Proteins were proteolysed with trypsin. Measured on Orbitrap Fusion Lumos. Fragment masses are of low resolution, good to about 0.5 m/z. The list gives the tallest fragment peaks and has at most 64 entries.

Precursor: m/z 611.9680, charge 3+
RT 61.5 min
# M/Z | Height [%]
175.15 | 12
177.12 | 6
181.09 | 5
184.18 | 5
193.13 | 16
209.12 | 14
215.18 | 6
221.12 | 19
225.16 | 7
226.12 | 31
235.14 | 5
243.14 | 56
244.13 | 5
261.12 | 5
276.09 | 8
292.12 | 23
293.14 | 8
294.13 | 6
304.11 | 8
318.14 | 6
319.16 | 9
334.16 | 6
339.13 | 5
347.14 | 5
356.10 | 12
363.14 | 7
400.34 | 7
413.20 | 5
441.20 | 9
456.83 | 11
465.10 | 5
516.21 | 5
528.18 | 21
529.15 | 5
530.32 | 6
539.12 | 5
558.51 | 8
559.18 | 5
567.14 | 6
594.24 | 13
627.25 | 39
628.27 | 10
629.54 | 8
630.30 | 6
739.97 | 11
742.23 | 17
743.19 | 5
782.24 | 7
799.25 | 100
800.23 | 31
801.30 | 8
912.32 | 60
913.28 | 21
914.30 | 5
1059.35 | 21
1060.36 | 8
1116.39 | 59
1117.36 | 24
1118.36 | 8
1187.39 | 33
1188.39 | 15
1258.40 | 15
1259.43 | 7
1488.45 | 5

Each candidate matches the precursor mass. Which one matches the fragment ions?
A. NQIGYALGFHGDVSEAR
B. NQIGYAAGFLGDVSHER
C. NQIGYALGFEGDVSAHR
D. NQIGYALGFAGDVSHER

NQIGYAAGFLGDVSHER, listed as B. Per candidate, the matched b and y ions number 10 for A, 23 for B, 10 for C and 17 for D.

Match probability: 99%
Matched peaks:
m/z 799.25: y(7)+
m/z 912.32: y(8)+
m/z 1116.39: y(10)+
m/z 243.14: b(2)+
m/z 627.25: y(5)+
m/z 1187.39: y(11)+
m/z 800.23: y(7)+ M+1
m/z 1117.36: y(10)+ M+1
m/z 528.18: y(4)+
m/z 913.28: y(8)+ M+1
m/z 1059.35: y(9)+
m/z 221.12: y(3)++
m/z 742.23: y(6)+
m/z 1188.39: y(11)+ M+1
m/z 1258.40: y(12)+
m/z 594.24: y(11)++
m/z 356.10: b(3)+
m/z 175.15: y(1)+
m/z 456.83: y(8)++
m/z 739.97: y(14)++
m/z 628.27: y(5)+ M+1
m/z 441.20: y(3)+
m/z 304.11: y(2)+
m/z 1060.36: y(9)+ M+1
m/z 782.24: y(7)-NH3+
m/z 1259.43: y(12)+ M+1
m/z 530.32: y(9)++
m/z 339.13: b(3)-NH3+
m/z 413.20: b(4)+
m/z 529.15: y(4)+ M+1
m/z 743.19: y(6)+ M+1